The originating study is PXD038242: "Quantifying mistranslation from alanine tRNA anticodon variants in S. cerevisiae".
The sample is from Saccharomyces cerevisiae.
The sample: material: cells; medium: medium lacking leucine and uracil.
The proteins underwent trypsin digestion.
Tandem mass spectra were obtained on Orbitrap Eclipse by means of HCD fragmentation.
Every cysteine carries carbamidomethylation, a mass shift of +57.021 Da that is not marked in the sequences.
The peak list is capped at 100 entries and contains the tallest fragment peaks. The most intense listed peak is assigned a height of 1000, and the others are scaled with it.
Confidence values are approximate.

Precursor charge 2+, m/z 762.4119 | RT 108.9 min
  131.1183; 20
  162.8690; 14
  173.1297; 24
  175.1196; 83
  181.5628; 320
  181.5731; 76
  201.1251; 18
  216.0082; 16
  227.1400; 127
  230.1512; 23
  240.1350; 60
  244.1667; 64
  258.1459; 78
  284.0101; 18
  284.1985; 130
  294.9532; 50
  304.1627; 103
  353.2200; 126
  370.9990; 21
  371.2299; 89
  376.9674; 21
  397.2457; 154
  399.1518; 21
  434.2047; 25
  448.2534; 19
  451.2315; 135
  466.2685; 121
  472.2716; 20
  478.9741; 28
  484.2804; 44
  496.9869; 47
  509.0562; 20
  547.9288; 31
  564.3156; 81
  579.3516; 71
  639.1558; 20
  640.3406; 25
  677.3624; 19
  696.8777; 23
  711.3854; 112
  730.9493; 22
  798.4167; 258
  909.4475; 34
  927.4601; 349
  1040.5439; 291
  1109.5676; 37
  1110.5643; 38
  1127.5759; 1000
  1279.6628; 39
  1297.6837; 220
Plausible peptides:
  (+42.01)-AIK(+42.01)SLESFLFER (almost certain)
PTMs: acetylation on the N-terminus and acetylation on K3
Molecular formula: C71H110N16O21
Precursor mass error: +4.0 ppm
Matched intensity: 82%
Cleavages seen: 10 of 11
Protein match: Post-transcriptional regulator MKT1 (MKT1, P40850)
Position in protein: 2-13
Observed mass: 1522.809 Da
Annotated peaks:
ion	m/z
int. SL-CO	173.1297
y1	175.1196
int. SL	201.1251
b2	227.1400
int. K(+42.01)S-CO	230.1512
int. K(+42.01)S-H2O	240.1350
int. K(+42.01)S	258.1459
int. IK(+42.01)	284.1985
y2	304.1627
int. IK(+42.01)S-H2O	353.2200
int. IK(+42.01)S	371.2299
b3	397.2457
y3-NH3	434.2047
y3	451.2315
b4-H2O	466.2685
b4	484.2804
y4	564.3156
b5-H2O	579.3516
y10-H2O++	640.3406
y11-H2O++	696.8777
y5	711.3854
y6	798.4167
y7-H2O	909.4475
y7	927.4601
y8	1040.5439
y9-H2O	1109.5676
y9-H2O isotope	1110.5643
y9	1127.5759
y10-H2O	1279.6628
y10	1297.6837